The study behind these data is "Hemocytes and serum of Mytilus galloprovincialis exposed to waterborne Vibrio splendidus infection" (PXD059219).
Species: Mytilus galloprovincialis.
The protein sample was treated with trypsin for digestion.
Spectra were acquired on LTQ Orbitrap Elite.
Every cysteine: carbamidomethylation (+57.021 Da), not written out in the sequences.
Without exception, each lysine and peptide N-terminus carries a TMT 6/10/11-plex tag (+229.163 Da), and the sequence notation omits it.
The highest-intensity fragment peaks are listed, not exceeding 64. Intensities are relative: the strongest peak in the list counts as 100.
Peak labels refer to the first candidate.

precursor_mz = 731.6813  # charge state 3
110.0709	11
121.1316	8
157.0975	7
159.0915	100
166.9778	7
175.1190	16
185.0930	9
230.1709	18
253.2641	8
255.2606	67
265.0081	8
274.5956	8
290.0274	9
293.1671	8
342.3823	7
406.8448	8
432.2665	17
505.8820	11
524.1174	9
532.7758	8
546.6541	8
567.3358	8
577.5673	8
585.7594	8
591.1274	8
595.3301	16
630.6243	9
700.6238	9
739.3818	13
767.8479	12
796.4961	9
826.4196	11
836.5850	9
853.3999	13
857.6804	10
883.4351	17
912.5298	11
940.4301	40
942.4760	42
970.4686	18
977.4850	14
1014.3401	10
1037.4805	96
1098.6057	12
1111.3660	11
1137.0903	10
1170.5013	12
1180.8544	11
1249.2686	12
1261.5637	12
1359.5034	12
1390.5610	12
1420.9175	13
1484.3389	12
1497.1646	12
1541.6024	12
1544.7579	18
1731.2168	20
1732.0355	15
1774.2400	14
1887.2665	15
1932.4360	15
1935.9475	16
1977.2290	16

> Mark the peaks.
175.12 = y1 +R; 853.40 = y7; 940.43 = y8 +S; 1037.48 = y9 +P; 432.27 = b2 +TT; 595.33 = b3 +Y; 739.38 = b5 +SG; 826.42 = b6 +S; 883.44 = b7 +G; 970.47 = b8 +S; 567.34 = a3; 942.48 = a8; 159.09 = imm(W); 230.17 = whole tag

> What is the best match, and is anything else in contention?
- TTYSGSGSWPSGNYCIAR	99%